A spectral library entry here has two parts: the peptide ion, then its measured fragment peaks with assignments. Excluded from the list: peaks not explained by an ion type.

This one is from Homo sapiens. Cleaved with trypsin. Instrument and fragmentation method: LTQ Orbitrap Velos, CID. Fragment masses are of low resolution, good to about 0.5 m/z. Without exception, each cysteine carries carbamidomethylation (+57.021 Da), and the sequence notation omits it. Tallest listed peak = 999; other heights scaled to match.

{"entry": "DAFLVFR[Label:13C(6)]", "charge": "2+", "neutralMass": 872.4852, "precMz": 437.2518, "MZ": [159.0, 181.1, 187.0, 316.2, 328.3, 334.2, 344.4, 410.3, 447.2, 540.3, 541.3, 546.2, 547.2, 687.4, 688.5], "relInt": [105, 102, 150, 42, 301, 463, 415, 81, 105, 999, 185, 138, 48, 519, 178], "ann": ["a2+", "y1+", "b2+", "b3-H2O+", "y2+", "b3+", "y5++", "y3-NH3+", "b4+", "y4+", "y4+ isotope", "b5+", "b5+ isotope", "y5+", "y5+ isotope"]}
How sure: high

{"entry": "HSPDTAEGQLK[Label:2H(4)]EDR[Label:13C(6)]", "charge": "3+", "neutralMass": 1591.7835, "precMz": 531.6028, "MZ": [225.2, 296.2, 425.3, 428.4, 484.0, 557.3, 579.0, 640.4, 649.5, 670.5, 685.0, 698.0, 707.1, 728.6, 738.4, 855.5], "relInt": [125, 127, 130, 260, 73, 127, 301, 102, 93, 236, 999, 86, 79, 344, 76, 71], "ann": ["b2+", "y2+", "y3+", "y7++", "y8-H2O++", "y4+", "y10++", "b12-H2O++", "b12++", "y5+", "y12++", "b13-H2O++", "b13++", "y13++", "b7+", "y7+"]}
How sure: high

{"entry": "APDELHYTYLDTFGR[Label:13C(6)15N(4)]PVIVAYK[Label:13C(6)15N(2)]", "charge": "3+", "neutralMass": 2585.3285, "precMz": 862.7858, "MZ": [488.2, 635.0, 663.1, 797.6, 826.4, 830.4, 962.6, 993.6, 1031.1, 1050.1, 1087.8, 1099.7, 1216.7, 1318.5], "relInt": [109, 459, 119, 127, 137, 145, 747, 208, 999, 276, 213, 298, 176, 120], "ann": ["y4+", "y11++", "b6+ or b17+++", "y7+", "b7+", "y14++", "y16++", "b17++", "y17++", "b18++", "y18++", "b19++", "b21++", "b11+"]}
How sure: high